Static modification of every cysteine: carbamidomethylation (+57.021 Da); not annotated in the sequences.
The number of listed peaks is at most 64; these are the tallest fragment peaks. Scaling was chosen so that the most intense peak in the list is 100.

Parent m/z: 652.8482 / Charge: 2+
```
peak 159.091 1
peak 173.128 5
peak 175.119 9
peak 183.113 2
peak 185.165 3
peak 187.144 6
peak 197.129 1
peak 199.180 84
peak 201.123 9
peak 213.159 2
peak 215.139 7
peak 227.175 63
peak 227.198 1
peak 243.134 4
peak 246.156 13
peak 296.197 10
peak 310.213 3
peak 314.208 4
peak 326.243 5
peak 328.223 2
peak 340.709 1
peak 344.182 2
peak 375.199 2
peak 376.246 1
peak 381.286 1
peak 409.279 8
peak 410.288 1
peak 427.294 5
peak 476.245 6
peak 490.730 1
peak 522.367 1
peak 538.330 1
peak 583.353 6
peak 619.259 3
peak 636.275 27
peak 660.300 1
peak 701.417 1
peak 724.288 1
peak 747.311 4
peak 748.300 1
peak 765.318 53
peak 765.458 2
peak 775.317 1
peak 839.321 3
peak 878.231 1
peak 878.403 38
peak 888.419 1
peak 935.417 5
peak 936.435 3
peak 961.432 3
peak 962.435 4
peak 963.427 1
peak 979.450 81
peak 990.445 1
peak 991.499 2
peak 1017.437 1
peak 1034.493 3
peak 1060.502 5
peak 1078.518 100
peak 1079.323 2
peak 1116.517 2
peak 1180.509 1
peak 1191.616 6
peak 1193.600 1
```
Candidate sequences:
  IIVTLECTEAR	99%
Elemental formula: C55H97N15O19S | Calculated mass: 1303.6806 Da | Mass error: +1.0 ppm | Explained intensity: 89% | Cleavages seen: 9 of 10 | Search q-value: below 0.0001 | Species: Bdellovibrio bacteriovorus | Precursor neutral mass: 1303.682 Da | Order not shown by the fragments: none
Peak assignments: y9 1078.52, a2 199.18, y8 979.45, b2 227.18, y6 765.32, y7 878.40, y5 636.28, y2 246.16, internal IVT-H2O 296.20, y1 175.12, internal VT 201.12, b4-H2O 409.28, internal TL 215.14, internal TL-CO 187.14, y4 476.25, b3 326.24, y9-H2O 1060.50, b4 427.29, internal VT-CO 173.13, y6-H2O 747.31, internal LE 243.13, internal IVT 314.21, internal IV-CO 185.17, y8-H2O 961.43, internal IV 213.16, internal TLE 344.18, y3 375.20, internal VT-H2O 183.11, b5-H2O 522.37, internal TL-H2O 197.13

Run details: Sample conditions: organism: Bdellovibrio bacteriovorus; material: cells; extract: whole cell extract; method: Q Exactive, HCD, 120 min gradient. For digestion, trypsin was used. Fragmentation = HCD.